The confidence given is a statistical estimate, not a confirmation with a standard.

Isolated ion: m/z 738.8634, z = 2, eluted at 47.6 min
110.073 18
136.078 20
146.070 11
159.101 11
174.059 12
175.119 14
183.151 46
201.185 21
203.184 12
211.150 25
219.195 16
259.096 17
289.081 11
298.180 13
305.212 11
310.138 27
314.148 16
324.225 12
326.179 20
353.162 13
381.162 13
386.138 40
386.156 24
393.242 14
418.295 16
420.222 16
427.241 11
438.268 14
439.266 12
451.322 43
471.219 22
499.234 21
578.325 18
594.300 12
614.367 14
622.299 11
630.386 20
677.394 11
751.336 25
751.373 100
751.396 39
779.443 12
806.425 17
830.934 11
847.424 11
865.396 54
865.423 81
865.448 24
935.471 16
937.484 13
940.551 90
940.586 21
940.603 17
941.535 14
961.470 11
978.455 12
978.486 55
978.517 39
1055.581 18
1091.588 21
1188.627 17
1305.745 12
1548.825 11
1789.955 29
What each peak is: 175.119: y1, 420.222: y4, 751.373: y7, 865.423: y8, 978.486: y9, 1091.588: y10, 1188.627: y11, 174.059: b1, 289.081: b2, 386.138: b3, 961.470: y9-NH3, 594.300: b5-H2O, 438.268: internal-PILN
Best candidate: (+42.01)-MDPILNPFSSGTR
Confidence: 99%
Next best: -
Modified residues: acetylation on the N-terminus
Molecular formula: C64H101N17O21S
Calculated mass: 1475.7079 Da
Cleavages seen: 8 of 12
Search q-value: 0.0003
Precursor neutral mass: 1475.712 Da

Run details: Derived from Arachis hypogaea. Experimental condition: run type: fraction series; material: shell; extract: high-pH reversed-phase peptide fraction; itraq channels: mixed treatment conditions. The peptides come from proteins digested with trypsin. Analysis was carried out on TripleTOF 5600.